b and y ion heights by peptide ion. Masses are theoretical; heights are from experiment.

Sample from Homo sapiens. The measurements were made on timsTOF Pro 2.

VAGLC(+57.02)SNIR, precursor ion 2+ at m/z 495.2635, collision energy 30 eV
(890.451,999) (y8)
(649.309,994) (y5)
(489.278,489) (y4)
(819.414,468) (y7)
(762.393,452) (y6)

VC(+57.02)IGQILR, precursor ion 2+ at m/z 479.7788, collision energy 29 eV
(699.451,999) (y6)
(288.203,570) (y2)
(859.482,465) (y7)
(586.367,401) (y5)
(529.346,311) (y4)
(401.287,302) (y3)

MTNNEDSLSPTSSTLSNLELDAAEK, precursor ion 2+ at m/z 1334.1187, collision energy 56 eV
(590.224,999) (b5)
(792.283,800) (b7)
(347.193,708) (y3)
(992.399,635) (b9)
(461.181,509) (b4)
(1002.510,503) (y9)
(888.467,496) (y8)
(775.383,443) (y7)
(1089.452,430) (b10)
(1277.531,404) (b12)
(646.341,357) (y6)
(1675.839,351) (y16)
(533.257,284) (y5)
(1089.542,271) (y10)

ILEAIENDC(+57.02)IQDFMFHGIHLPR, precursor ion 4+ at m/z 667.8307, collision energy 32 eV
(415.243,999) (y7^2)
(692.420,841) (y6)
(627.832,746) (y10^2)
(385.256,683) (y3)
(427.255,621) (b4)
(685.345,621) (y11^2)
(1064.988,598) (y17^2)
(272.172,535) (y2)
(488.777,521) (y8^2)
(885.932,502) (y14^2)
(522.315,497) (y4)
(829.479,497) (y7)
(976.548,483) (y8)
(805.917,435) (y13^2)
(356.218,425) (b3)
(540.339,425) (b5)
(1058.482,311) (b9)
(669.382,306) (b6)
(635.399,215) (y5)
(749.375,191) (y12^2)

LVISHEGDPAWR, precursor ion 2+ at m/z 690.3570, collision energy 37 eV
(701.337,999) (y6)
(851.426,505) (b8)
(529.288,449) (y4)
(967.438,352) (y8)
(644.315,247) (y5)
(1205.595,239) (b11)
(830.379,235) (y7)
(1019.516,226) (b10)
(1054.470,170) (y9)
(1167.554,101) (y10)

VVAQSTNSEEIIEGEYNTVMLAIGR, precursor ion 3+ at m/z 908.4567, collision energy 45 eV
(974.545,999) (y9)
(660.386,989) (y6)
(759.455,857) (y7)
(416.262,795) (y4)
(1045.480,766) (b10)
(860.502,449) (y8)
(916.437,389) (b9)
(1323.673,366) (y12)
(485.272,352) (b5)
(700.362,321) (b7)
(529.346,314) (y5)
(787.394,291) (b8)
(586.320,275) (b6)
(398.240,250) (b4)
(1012.504,248) (y18^2)
(569.308,245) (y10^2)
(345.224,243) (y3)
(1158.564,212) (b11)
(232.140,192) (y2)
(1266.651,179) (y11)
(783.403,171) (y14^2)
(1137.609,167) (y10)
(270.181,165) (b3)
(1452.715,162) (y13)
(1069.525,150) (y19^2)
(1565.799,114) (y14)
(1400.690,112) (b13)
(662.340,87) (y12^2)
(1457.712,67) (b14)
(1271.648,44) (b12)

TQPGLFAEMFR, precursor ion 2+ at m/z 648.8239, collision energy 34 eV
(913.460,999) (y7)
(582.270,490) (y4)
(644.340,485) (b6)
(1067.534,415) (y9)
(800.376,410) (y6)
(453.228,390) (y3)
(653.308,370) (y5)
(715.377,265) (b7)
(975.460,250) (b9)
(970.482,55) (y8)

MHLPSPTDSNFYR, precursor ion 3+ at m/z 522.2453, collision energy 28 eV
(500.230,999) (y8^2)
(485.251,666) (y3)
(338.182,649) (y2)
(902.400,423) (y7)
(999.453,414) (y8)
(382.191,406) (b3)
(801.353,354) (y6)
(686.326,337) (y5)
(879.403,324) (b8)
(269.107,312) (b2)
(599.294,307) (y4)
(566.276,269) (b5)

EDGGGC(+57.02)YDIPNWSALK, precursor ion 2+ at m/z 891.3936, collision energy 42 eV
(815.441,999) (y7)
(854.262,345) (b8)
(416.141,318) (b5)
(260.197,298) (y2)
(967.346,229) (b9)
(418.266,219) (y4)
(331.234,209) (y3)
(245.077,204) (b2)
(1206.615,199) (y10)
(739.235,191) (b7)
(576.172,189) (b6)
(1043.552,189) (y9)
(1635.674,132) (b15)
(928.525,124) (y8)
(604.345,114) (y5)
(718.388,102) (y6)
(1423.667,52) (y12)